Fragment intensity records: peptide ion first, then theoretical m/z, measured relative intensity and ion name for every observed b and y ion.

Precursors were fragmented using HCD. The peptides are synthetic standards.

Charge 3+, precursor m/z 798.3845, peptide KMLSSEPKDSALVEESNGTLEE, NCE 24
148.060 <83> "y1"
277.103 <33> "y2"
390.187 <17> "y3"
587.792 <17> "b11^2+"
644.334 <33> "b12^2+"
676.333 <42> "b6"
693.869 <58> "b13^2+"
758.390 <25> "b14^2+"
822.911 <25> "b15^2+"
866.427 <17> "b16^2+"
923.449 <25> "b17^2+"
951.959 <33> "b18^2+"
1002.483 <100> "b19^2+"
1059.025 <92> "b20^2+"
1123.547 <67> "b21^2+"

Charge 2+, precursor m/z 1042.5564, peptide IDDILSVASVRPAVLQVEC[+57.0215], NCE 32
179.048 <37> "y1"
229.118 <18> "b2"
308.091 <21> "y2"
344.145 <100> "b3"
407.159 <12> "y3"
457.229 <38> "b4"
535.218 <5> "y4"
570.313 <8> "b5"
648.302 <5> "y5"
657.345 <5> "b6"
839.480 <4> "b16^2+"
915.460 <8> "y8"
1071.562 <30> "y9"
1169.652 <30> "b11"
1170.630 <26> "y10"
1257.662 <47> "y11"
1328.699 <76> "y12"
1337.742 <6> "b13"
1427.767 <22> "y13"
1436.811 <16> "b14"
1514.800 <50> "y14"
1549.895 <18> "b15"
1627.884 <23> "y15"
1677.953 <17> "b16"
1777.022 <7> "b17"

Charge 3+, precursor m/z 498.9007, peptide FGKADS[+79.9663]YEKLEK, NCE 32
147.113 <100> "y1"
205.097 <33> "b2"
259.171 <13> "y4^2+"
260.132 <5> "b5^2+"
276.155 <43> "y2"
323.692 <5> "y5^2+"
333.192 <18> "b3"
389.239 <68> "y3"
404.229 <25> "b4"
405.224 <17> "y6^2+"
517.334 <72> "y4"
519.256 <24> "b5"
581.755 <11> "y9^2+"
646.377 <58> "y5"
674.313 <35> "y11^2+"
809.440 <20> "y6"

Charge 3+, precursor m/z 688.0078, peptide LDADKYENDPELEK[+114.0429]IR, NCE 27
175.119 <10> "y1"
229.118 <28> "b2"
288.203 <12> "y2"
300.155 <4> "b3"
330.195 <1> "y4^2+"
386.737 <8> "y5^2+"
415.182 <5> "b4"
475.217 <1> "b8^2+"
499.785 <100> "y7^2+"
530.341 <23> "y3"
532.730 <12> "b9^2+"
543.277 <5> "b5"
557.299 <5> "y8^2+"
581.257 <5> "b10^2+"
614.320 <1> "y9^2+"
645.778 <10> "b11^2+"
659.383 <54> "y4"
678.841 <3> "y10^2+"
702.320 <2> "b12^2+"
706.341 <6> "b6"
760.373 <2> "y11^2+"
772.468 <54> "y5"
824.420 <6> "y12^2+"
835.383 <7> "b7"
881.934 <7> "y13^2+"
887.910 <2> "b14^2+"
901.510 <23> "y6"
917.453 <30> "y14^2+"
944.452 <1> "b15^2+"
949.426 <7> "b8"
974.966 <28> "y15^2+"
998.563 <41> "y7"
1064.453 <52> "b9"
1113.590 <3> "y8"
1227.633 <3> "y9"
1290.548 <13> "b11"
1356.675 <2> "y10"
1403.633 <1> "b12"
1519.739 <1> "y11"

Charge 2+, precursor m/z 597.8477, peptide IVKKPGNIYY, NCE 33
182.081 <60> "y1"
213.160 <53> "b2"
341.255 <5> "b3"
345.145 <87> "y2"
425.779 <11> "b8^2+"
469.350 <12> "b4"
491.771 <21> "y8^2+"
541.306 <20> "y9^2+"
726.346 <74> "y6"
737.467 <49> "b7"
850.551 <60> "b8"
854.441 <45> "y7"
982.536 <100> "y8"
1013.614 <7> "b9"
1081.604 <18> "y9"

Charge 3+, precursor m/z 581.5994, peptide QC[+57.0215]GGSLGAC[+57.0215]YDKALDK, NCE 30
147.113 <30> "y1"
262.140 <21> "y2"
287.682 <4> "y5^2+"
289.096 <12> "b2"
345.195 <3> "y6^2+"
375.224 <8> "y3"
426.727 <4> "y7^2+"
446.261 <12> "y4"
490.171 <3> "b5"
506.742 <23> "y8^2+"
542.261 <19> "y9^2+"
570.771 <90> "y10^2+"
574.356 <13> "y5"
627.313 <32> "y11^2+"
660.277 <3> "b7"
670.829 <23> "y12^2+"
689.383 <21> "y6"
699.340 <26> "y13^2+"
727.851 <100> "y14^2+"
807.866 <13> "y15^2+"
852.446 <26> "y7"
1012.477 <26> "y8"
1083.514 <10> "y9"
1140.535 <23> "y10"

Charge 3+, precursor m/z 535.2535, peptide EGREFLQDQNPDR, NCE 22
175.119 <8> "y1"
194.103 <11> "y3^2+"
251.124 <6> "y4^2+"
310.145 <2> "b5^2+"
315.154 <9> "y5^2+"
343.172 <2> "b3"
366.687 <17> "b6^2+"
372.667 <9> "y6^2+"
387.199 <100> "y3"
430.717 <34> "b7^2+"
436.696 <20> "y7^2+"
488.230 <30> "b8^2+"
493.239 <2> "y8^2+"
501.242 <75> "y4"
552.259 <23> "b9^2+"
609.281 <20> "b10^2+"
619.283 <20> "b5"
629.300 <42> "y5"
732.367 <48> "b6"
737.855 <3> "y12^2+"
744.327 <88> "y6"
860.426 <22> "b7"
872.386 <30> "y7"
975.453 <12> "b8"
1103.512 <5> "b9"

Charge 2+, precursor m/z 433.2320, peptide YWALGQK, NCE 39
147.113 <50> "y1"
275.171 <15> "y2"
332.193 <100> "y3"
350.150 <20> "b2"
421.187 <2> "b3"
445.277 <47> "y4"
516.314 <72> "y5"
702.393 <15> "y6"

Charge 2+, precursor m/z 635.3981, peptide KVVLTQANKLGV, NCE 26
118.086 <3> "y1"
175.108 <7> "y2"
228.171 <21> "b2"
288.192 <15> "y3"
327.239 <28> "b3"
416.287 <12> "y4"
440.323 <34> "b4"
472.282 <3> "y9^2+"
491.806 <10> "b9^2+"
521.816 <3> "y10^2+"
530.330 <14> "y5"
541.371 <16> "b5"
548.348 <100> "b10^2+"
576.859 <33> "b11^2+"
601.367 <25> "y6"
669.429 <12> "b6"
729.425 <16> "y7"
740.466 <12> "b7"
830.473 <58> "y8"
854.509 <19> "b8"
943.557 <47> "y9"
982.604 <30> "b9"
1042.625 <72> "y10"
1095.688 <6> "b10"
1141.694 <22> "y11"

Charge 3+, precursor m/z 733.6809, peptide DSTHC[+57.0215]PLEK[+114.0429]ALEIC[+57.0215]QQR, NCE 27
175.119 <12> "y1"
303.178 <8> "y2"
431.236 <11> "y3"
441.173 <11> "b4"
473.742 <5> "y7^2+"
591.267 <52> "y4"
591.764 <21> "b9^2+"
601.203 <31> "b5"
627.283 <26> "b10^2+"
630.330 <15> "y9^2+"
683.825 <15> "b11^2+"
694.851 <6> "y10^2+"
704.351 <68> "y5"
748.346 <22> "b12^2+"
799.920 <17> "y12^2+"
804.888 <9> "b13^2+"
811.340 <29> "b7"
833.393 <100> "y6"
879.935 <7> "y13^2+"
940.383 <53> "b8"
946.477 <81> "y7"
948.464 <10> "y14^2+"
948.933 <9> "b15^2+"
1017.515 <45> "y8"
1182.521 <8> "b9"
1253.558 <10> "b10"
1259.652 <4> "y9"

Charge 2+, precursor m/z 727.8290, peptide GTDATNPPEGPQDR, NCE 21
274.103 <2> "b3"
345.140 <5> "b4"
446.188 <8> "b5"
448.217 <20> "y8^2+"
505.239 <3> "y9^2+"
515.257 <1> "y4"
555.762 <3> "y10^2+"
560.231 <23> "b6"
572.279 <8> "y5"
591.281 <2> "y11^2+"
648.794 <1> "y12^2+"
657.284 <3> "b7"
701.321 <1> "y6"
798.374 <10> "y7"
883.379 <3> "b9"
895.427 <100> "y8"
1009.470 <13> "y9"
1110.517 <5> "y10"